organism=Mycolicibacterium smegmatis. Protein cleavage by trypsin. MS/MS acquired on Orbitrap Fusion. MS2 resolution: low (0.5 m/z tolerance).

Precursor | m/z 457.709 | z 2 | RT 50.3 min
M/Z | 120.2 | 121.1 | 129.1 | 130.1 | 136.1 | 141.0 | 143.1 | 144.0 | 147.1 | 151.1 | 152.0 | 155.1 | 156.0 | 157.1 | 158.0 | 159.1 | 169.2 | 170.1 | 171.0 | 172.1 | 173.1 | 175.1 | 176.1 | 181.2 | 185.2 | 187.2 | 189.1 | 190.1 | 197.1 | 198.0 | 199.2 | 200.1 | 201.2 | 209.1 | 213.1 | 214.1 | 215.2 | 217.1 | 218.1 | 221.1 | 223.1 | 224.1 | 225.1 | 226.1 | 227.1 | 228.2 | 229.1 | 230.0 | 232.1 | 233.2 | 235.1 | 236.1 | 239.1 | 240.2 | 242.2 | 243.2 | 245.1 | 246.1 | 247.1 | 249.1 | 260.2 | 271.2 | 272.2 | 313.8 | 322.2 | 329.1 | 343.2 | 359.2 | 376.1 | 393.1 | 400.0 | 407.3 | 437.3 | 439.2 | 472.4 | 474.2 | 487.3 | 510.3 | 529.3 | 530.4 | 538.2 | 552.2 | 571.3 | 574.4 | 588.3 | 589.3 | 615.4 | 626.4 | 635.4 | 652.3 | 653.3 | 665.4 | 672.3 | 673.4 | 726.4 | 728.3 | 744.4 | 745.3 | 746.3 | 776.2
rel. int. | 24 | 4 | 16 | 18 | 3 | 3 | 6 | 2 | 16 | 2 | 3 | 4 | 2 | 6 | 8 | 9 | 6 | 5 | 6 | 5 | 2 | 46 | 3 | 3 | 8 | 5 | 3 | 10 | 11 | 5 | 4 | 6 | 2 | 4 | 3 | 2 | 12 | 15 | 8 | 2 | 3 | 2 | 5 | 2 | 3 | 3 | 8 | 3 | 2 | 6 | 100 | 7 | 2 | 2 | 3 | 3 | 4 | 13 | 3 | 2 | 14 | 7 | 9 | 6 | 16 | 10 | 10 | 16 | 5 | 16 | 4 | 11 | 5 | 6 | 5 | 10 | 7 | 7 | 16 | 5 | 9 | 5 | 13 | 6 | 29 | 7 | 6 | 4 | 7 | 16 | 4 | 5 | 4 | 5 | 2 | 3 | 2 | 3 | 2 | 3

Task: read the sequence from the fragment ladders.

Precursor: m/z 457.709; charge: 2+; neutral mass: 913.403 Da.

The y ions, taken from the C-terminus, build up from water plus a proton (19.018):
y1 147.1: +128.1 = K/Q
y2 260.2: +113.1 = L/I
y3 407.3: +147.1 = perhaps F, or M(+15.99)
y4 538.2: +130.9 = M
y5 652.3: +114.1 = N
Between the last y ion and the whole peptide (MH+): 262.1 = a gap that fits D + F, or D + M(+15.99), or M + M, or V + Y (order open)

From these steps alone: [262.1]NM[147.1]L(K/Q). L stands for leucine or isoleucine, which have the same mass.

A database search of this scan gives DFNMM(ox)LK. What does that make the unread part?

262.1 = DF (calculated 262.095)
147.1 = M(ox) (calculated 147.035)
Calculated mass 913.404 Da; observed 913.403 Da.

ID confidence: 90%
Next best: DFNM(ox)MLK (confidence 5%)
Peak identities for the first candidate: 235.1 a2 | 130.1 y1-NH3 | 652.3 y5 | 147.1 y1 | 129.1 y1-H2O | 260.2 y2 | 407.3 y3 | 538.2 y4 | 245.1 b2-H2O | 653.3 y5 M+1 | 242.2 y2-H2O